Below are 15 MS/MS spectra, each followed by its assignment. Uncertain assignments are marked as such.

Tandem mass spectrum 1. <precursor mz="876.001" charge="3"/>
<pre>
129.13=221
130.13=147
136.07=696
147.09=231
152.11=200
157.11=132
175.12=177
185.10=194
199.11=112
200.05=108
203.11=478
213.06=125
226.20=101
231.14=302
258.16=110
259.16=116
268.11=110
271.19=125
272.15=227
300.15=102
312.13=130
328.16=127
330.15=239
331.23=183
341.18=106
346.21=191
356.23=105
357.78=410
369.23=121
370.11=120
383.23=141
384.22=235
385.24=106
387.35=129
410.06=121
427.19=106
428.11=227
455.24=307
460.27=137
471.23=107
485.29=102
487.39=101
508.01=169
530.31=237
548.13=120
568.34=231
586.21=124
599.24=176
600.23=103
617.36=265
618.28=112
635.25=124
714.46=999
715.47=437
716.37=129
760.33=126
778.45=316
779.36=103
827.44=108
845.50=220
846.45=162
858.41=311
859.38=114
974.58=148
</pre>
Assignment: TEDSDSSSEESDS[Phospho]DTEMPSAQAIK (unlikely, 25%) or TEDSDSSS[Phospho]EESDSDTEMPSAQAIK (unlikely, 20%) or TEDSDSS[Phospho]SEESDSDTEMPSAQAIK (unlikely, 20%) or TEDSDSSSEES[Phospho]DSDTEMPSAQAIK (unlikely, 20%)
Identified fragments (first sequence): {"y7": 714.46, "a2": 203.11, "y7 isotope": 715.47, "y7++": 357.78, "b2": 231.14, "y6": 617.36, "y5": 530.31, "y1": 147.09, "y1-H2O": 129.13, "y8": 845.50, "b3": 346.21, "y3": 331.23, "y9": 974.58, "b3-H2O": 328.16, "b2-H2O": 213.06, "b6": 635.25, "b5": 548.13, "y6 isotope": 618.28}

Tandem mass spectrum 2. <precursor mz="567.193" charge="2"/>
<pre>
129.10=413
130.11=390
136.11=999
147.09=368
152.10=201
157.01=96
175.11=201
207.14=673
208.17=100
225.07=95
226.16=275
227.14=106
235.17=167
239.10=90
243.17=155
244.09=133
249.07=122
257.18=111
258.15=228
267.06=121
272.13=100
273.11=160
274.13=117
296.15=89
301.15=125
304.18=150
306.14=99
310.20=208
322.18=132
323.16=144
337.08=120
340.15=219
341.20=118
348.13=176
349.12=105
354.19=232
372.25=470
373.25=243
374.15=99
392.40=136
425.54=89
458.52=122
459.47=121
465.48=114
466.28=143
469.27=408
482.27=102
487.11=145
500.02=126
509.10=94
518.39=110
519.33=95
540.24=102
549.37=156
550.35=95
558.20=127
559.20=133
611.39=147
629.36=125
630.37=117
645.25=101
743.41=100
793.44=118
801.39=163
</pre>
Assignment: SFSS[Phospho]SADEHS (possible, 50%) or SFS[Phospho]SSADEHS (possible, 45%)
Source protein: Small glutamine-rich tetratricopeptide repeat-containing protein beta (Sgtb, Q8VD33)
Identified fragments (first sequence): {"a2": 207.14, "y3": 372.25, "b2": 235.17, "y8-H3PO4": 801.39, "b6-H3PO4": 549.37, "y2": 243.17, "b3-H2O": 304.18, "y4": 487.11, "b3": 322.18, "b8-H3PO4": 793.44, "precursor-H3PO4++": 518.39, "y6": 645.25}

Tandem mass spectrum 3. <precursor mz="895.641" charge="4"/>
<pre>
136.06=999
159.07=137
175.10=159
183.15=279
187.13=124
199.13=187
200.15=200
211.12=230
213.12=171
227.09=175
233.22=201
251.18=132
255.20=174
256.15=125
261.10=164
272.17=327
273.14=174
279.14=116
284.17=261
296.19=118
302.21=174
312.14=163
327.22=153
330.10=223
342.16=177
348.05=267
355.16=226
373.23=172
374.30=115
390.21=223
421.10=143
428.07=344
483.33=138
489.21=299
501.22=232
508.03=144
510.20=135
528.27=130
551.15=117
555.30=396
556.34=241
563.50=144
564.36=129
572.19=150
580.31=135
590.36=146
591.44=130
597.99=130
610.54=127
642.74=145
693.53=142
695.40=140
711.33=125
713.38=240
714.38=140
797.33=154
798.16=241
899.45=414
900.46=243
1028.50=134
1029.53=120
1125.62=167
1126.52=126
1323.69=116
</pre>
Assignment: none found

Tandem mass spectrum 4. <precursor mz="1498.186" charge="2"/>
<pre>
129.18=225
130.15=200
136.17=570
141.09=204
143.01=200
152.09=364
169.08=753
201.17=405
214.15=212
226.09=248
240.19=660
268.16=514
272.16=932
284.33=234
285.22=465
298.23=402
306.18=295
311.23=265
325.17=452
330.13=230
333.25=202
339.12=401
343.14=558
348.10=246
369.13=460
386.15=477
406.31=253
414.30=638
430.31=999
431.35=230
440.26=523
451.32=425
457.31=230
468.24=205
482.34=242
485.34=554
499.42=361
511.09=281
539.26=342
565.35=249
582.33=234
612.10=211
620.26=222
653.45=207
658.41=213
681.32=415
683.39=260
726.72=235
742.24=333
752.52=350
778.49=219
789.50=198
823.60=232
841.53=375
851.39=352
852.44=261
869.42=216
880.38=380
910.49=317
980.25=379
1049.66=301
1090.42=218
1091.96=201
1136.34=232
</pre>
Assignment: no reliable match

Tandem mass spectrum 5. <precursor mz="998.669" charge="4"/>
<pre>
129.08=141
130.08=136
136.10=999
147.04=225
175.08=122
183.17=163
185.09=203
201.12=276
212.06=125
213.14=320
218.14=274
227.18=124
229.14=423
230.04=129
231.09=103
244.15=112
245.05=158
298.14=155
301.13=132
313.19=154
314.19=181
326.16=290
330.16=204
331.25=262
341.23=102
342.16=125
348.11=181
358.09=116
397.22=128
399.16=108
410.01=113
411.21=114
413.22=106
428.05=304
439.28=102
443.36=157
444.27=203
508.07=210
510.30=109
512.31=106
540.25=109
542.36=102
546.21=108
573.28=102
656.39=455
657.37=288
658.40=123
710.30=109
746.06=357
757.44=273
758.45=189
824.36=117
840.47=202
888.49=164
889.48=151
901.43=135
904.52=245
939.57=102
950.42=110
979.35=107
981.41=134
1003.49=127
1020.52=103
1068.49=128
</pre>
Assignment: none found

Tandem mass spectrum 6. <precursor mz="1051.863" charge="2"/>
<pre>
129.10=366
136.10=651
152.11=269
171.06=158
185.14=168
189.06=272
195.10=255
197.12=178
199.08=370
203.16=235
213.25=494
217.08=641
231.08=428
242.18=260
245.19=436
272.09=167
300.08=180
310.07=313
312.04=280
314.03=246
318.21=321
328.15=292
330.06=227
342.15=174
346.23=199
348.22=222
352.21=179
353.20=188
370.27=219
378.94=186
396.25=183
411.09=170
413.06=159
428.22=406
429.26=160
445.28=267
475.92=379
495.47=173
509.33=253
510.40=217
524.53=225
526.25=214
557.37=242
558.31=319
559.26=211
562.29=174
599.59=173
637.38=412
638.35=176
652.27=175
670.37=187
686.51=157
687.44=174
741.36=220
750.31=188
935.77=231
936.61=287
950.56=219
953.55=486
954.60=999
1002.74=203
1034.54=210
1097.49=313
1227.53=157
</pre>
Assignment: unknown

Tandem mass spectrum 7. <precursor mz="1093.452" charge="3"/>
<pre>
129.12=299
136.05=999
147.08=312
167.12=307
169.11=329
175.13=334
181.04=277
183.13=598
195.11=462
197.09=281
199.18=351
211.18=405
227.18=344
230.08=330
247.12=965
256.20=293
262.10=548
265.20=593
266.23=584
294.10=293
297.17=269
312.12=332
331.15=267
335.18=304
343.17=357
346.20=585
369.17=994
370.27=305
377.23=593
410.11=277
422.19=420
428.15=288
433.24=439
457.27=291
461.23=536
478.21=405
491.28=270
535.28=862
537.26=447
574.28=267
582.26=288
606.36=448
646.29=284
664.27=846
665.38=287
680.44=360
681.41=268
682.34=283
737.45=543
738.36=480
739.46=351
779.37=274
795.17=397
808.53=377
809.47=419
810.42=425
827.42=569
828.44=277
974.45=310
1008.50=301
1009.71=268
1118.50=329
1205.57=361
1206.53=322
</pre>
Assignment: YTVPLPS[Phospho]PVQDSENLS[Phospho]GESGSFYEGTDDK (possible, 45%) or YTVPLPS[Phospho]PVQDS[Phospho]ENLSGESGSFYEGTDDK (unlikely, 30%) or YTVPLPSPVQDS[Phospho]ENLS[Phospho]GESGSFYEGTDDK (unlikely, 15%)
Source protein: Microtubule-associated protein 2 (Map2, P20357)
Identified fragments (first sequence): {"imm(Y)": 136.05, "b2-H2O": 247.12, "y5": 535.28, "y6": 664.27, "b2": 265.20, "y3": 377.23, "b3-H2O": 346.20, "y7": 827.42, "y2": 262.10, "b4": 461.23, "y4": 478.21, "y11": 1205.57, "y10": 1118.50, "y11 isotope": 1206.53, "y1": 147.08, "y8": 974.45, "y1-H2O": 129.12, "y6 isotope": 665.38, "y6-H2O": 646.29, "y7 isotope": 828.44, "b5": 574.28}

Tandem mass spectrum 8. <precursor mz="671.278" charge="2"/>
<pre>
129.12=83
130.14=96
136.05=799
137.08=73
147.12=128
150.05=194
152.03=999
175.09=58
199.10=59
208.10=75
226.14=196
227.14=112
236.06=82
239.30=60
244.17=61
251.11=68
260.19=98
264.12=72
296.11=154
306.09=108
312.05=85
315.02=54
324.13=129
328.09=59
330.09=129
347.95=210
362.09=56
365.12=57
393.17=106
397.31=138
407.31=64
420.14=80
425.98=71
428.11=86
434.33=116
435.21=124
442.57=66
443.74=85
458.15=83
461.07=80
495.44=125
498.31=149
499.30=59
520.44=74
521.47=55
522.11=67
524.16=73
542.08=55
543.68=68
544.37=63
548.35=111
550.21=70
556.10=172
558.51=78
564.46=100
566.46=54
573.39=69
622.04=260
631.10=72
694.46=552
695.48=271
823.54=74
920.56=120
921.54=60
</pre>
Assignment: SS[Phospho]S[Phospho]PEPVTHLK (possible, 55%) or S[Phospho]SS[Phospho]PEPVTHLK (possible, 40%)
Source protein: Rho GTPase-activating protein 1 (Arhgap1, Q5FWK3)
Identified fragments (first sequence): {"y6": 694.46, "y6 isotope": 695.48, "y6++": 347.95, "y4": 498.31, "y3": 397.31, "b3-H3PO4": 324.13, "y1": 147.12, "y9-H3PO4++": 495.44, "y8": 920.56, "y2": 260.19, "y1-NH3": 130.14, "y1-H2O": 129.12, "y8++": 461.07, "y7": 823.54, "b5-H3PO4": 550.21, "y9++": 544.37, "y8 isotope": 921.54, "y4 isotope": 499.30}

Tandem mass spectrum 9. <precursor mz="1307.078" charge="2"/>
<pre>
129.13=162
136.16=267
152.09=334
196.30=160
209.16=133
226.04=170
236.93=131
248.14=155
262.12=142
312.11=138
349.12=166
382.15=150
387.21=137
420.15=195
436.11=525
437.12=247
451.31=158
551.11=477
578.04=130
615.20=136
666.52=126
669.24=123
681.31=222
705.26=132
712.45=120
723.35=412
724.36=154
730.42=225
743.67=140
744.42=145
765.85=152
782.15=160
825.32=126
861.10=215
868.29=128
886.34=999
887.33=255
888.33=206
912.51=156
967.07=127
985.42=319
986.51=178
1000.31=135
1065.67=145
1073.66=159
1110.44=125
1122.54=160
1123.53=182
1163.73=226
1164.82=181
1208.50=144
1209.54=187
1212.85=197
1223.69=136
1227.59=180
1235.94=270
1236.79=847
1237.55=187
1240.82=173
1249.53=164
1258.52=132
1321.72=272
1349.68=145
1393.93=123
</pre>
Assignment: TS[Phospho]PTSGEGTRPGGIIHVYGDDSSDK (unlikely, 35%) or TSPTS[Phospho]GEGTRPGGIIHVYGDDSSDK (unlikely, 30%) or TSPTSGEGT[Phospho]RPGGIIHVYGDDSSDK (unlikely, 15%) or T[Phospho]SPTSGEGTRPGGIIHVYGDDSSDK (unlikely, 10%)
Source protein: C-Jun-amino-terminal kinase-interacting protein 3 (Mapk8ip3, Q9ESN9)
Identified fragments (first sequence): {"y8": 886.34, "y4": 436.11, "y5": 551.11, "y7": 723.35, "y9": 985.42, "imm(Y)": 136.16, "y8 isotope": 887.33, "a11": 1123.53, "y9 isotope": 986.51, "y3": 349.12, "y1-H2O": 129.13, "y10": 1122.54, "y7 isotope": 724.36, "b16-H3PO4++": 765.85, "b12": 1208.50, "y2": 262.12, "y7-H2O": 705.26, "y8-H2O": 868.29, "b12-H3PO4": 1110.44}

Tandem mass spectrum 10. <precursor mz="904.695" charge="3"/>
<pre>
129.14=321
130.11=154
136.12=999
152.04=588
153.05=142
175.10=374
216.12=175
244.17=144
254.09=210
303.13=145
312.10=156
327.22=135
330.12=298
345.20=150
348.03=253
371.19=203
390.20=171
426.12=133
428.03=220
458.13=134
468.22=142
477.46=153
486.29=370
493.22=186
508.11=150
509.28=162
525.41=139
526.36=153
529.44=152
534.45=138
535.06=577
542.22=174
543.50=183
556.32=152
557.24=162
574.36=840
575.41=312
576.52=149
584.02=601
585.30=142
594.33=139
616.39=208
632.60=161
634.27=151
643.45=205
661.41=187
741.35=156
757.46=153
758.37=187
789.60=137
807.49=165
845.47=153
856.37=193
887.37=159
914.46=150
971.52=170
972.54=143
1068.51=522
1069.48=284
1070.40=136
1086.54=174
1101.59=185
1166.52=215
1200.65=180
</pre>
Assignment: SKEPSSPGTDDVFT[Phospho]PGSSDS[Phospho]PSSQR (likely, 80%) or SKEPSSPGTDDVFTPGS[Phospho]SDS[Phospho]PSSQR (unlikely, 10%)
Source protein: Sodium/hydrogen exchanger 1 (Slc9a1, Q61165)
Identified fragments (first sequence): {"y5": 574.36, "y2++": 152.04, "y1": 175.10, "y5 isotope": 575.41, "y11-H2O": 1166.52, "b6": 616.39, "y6-H3PO4": 643.45, "y6++": 371.19, "y7": 856.37, "y7-H3PO4": 758.37, "b11": 1101.59, "b12": 1200.65, "b2": 216.12, "y11-H3PO4": 1086.54, "y3": 390.20, "y6": 741.35, "y8-H3PO4": 845.47, "b5": 529.44, "y5-H2O": 556.32, "y12-H3PO4++": 634.27, "b3": 345.20, "y2": 303.13, "b3-H2O": 327.22}

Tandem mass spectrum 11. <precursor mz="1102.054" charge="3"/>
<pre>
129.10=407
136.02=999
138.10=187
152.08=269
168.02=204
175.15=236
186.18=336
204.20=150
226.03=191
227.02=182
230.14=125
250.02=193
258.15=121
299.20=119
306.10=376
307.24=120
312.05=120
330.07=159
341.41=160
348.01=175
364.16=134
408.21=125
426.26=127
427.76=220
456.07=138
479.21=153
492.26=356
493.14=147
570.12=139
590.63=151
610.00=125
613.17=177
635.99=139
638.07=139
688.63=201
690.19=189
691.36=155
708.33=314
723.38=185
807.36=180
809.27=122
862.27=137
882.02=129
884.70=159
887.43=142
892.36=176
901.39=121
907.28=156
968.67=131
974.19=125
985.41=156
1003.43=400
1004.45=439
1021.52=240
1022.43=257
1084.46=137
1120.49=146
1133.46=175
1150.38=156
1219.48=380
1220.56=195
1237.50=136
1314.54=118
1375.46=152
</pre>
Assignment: unidentified

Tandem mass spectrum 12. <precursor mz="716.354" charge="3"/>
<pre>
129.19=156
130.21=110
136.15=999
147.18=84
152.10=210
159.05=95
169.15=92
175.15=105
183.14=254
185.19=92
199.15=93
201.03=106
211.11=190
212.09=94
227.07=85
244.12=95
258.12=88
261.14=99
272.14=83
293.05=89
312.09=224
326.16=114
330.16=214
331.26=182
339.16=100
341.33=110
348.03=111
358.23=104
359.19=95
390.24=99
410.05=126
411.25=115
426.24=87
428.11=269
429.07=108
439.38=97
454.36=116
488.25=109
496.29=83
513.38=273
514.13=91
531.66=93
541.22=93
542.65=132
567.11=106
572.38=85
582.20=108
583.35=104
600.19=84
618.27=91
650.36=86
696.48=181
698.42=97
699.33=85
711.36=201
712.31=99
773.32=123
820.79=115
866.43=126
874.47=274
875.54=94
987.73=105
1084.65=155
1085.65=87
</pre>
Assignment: LPDLQEIGVPLYES[Phospho]PPGSR (confident, 99%)
Mods: phosphorylation on S14; Source protein: Protocadherin-8 (Pcdh8, Q7TSK3)
Identified fragments: {"imm(Y)": 136.15, "y8-H3PO4": 874.47, "y5": 513.38, "a2": 183.14, "y7-H3PO4": 711.36, "b2": 211.11, "b8 or b15++": 866.43, "b3": 326.16, "y6-H3PO4": 582.20, "y1": 175.15, "y7-H3PO4 isotope": 712.31, "y2-H2O": 244.12, "y8-H3PO4 isotope": 875.54, "y5-NH3": 496.29}

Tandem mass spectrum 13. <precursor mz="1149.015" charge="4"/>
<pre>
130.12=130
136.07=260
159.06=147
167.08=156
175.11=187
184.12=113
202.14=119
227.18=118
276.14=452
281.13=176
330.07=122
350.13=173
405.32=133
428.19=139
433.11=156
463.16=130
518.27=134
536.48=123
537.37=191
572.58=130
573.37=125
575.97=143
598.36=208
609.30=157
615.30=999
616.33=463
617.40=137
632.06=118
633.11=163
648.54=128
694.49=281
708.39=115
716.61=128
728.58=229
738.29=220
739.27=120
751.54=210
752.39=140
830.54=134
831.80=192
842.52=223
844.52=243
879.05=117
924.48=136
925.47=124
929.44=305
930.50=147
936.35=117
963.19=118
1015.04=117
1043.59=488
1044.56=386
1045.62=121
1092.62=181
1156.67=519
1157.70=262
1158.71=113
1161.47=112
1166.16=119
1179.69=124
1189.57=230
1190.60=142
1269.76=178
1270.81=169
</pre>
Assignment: no confident match

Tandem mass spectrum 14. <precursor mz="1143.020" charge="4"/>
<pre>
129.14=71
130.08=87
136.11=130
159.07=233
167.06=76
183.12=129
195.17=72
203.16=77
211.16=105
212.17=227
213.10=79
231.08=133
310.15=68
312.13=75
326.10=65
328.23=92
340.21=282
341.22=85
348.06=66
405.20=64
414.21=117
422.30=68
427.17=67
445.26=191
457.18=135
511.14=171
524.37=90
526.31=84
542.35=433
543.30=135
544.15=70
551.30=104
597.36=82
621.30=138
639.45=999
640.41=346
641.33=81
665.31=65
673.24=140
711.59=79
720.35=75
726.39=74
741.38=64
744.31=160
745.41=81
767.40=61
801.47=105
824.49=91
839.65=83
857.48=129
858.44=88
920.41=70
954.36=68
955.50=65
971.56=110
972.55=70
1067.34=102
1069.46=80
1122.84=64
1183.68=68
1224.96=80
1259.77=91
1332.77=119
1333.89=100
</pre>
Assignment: no reliable match

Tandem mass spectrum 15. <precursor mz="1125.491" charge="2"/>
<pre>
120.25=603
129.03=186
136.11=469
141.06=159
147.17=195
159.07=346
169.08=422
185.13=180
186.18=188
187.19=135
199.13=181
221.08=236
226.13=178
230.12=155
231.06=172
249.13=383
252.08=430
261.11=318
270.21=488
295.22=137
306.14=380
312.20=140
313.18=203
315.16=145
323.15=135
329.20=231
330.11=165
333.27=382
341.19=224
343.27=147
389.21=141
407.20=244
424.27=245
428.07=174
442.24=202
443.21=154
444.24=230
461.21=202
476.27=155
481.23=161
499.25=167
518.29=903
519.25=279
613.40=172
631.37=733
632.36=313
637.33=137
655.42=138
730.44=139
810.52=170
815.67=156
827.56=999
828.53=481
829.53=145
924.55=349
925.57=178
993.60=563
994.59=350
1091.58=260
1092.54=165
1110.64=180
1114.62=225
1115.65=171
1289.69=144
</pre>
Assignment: SAFTPATATGSS[Phospho]PS[Phospho]PVLGQGEK (possible, 55%) or SAFT[Phospho]PATATGSSPS[Phospho]PVLGQGEK (unlikely, 10%) or SAFTPATAT[Phospho]GSSPS[Phospho]PVLGQGEK (unlikely, 10%) or SAFTPAT[Phospho]ATGSSPS[Phospho]PVLGQGEK (unlikely, 10%)
Source protein: Intersectin-1 (Itsn1, Q9Z0R4)
Identified fragments (first sequence): {"y8": 827.56, "y5": 518.29, "y6": 631.37, "imm(F)": 120.25, "y10-H3PO4": 993.60, "y8 isotope": 828.53, "y3": 333.27, "b3": 306.14, "y10-H3PO4 isotope": 994.59, "b2": 159.07, "y6 isotope": 632.36, "y5 isotope": 519.25, "y10": 1091.58, "b4": 407.20, "y4-NH3": 444.24, "y4": 461.21, "y1": 147.17, "y6-H2O": 613.40, "y10 isotope": 1092.54, "b2-H2O": 141.06, "a5": 476.27, "y3-H2O": 315.16, "b4-H2O": 389.21, "y7": 730.44}

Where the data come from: The biological material was derived from Mus musculus. Recorded on Orbitrap Fusion Lumos. Fragments were measured at unit resolution, so match them within 0.5 m/z.